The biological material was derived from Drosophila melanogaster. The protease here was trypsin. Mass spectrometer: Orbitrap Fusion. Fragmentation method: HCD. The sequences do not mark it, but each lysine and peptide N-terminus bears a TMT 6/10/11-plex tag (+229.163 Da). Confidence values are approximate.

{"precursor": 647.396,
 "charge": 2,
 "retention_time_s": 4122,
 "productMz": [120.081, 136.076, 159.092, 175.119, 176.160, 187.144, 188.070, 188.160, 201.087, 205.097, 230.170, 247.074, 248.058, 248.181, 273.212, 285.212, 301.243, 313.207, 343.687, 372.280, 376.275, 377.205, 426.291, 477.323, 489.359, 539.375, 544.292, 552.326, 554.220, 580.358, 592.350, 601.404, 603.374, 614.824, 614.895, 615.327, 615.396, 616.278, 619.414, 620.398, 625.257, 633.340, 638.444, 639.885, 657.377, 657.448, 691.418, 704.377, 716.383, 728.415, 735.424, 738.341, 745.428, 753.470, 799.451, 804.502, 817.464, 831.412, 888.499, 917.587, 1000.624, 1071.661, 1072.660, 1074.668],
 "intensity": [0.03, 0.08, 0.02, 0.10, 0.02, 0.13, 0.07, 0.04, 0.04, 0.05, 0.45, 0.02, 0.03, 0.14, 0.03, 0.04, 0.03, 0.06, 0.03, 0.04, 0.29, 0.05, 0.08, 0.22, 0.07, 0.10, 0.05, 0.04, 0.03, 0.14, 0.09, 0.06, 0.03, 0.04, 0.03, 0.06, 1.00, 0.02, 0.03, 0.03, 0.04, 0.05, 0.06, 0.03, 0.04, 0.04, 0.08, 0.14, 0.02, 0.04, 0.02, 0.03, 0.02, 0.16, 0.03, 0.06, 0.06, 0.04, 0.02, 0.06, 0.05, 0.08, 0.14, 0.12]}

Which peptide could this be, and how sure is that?
M(ox)LLVDTK
Match probability: 99%
Could also be: nothing close

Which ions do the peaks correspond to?
376.28	y_1
477.32	y_2
592.35	y_3
691.42	y_4
804.50	y_5
917.59	y_6
377.21	b_1
603.37	b_3
817.46	b_5
426.29	b_2-CH4SO
539.38	b_3-CH4SO
638.44	b_4-CH4SO
753.47	b_5-CH4SO
799.45	b_5-H2O
615.40	parent-CH4SO(2+)
230.17	cleaved tag

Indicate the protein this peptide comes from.
Glutamate synthase [NADH] (Glts, M9NFH8), residues 475 to 481.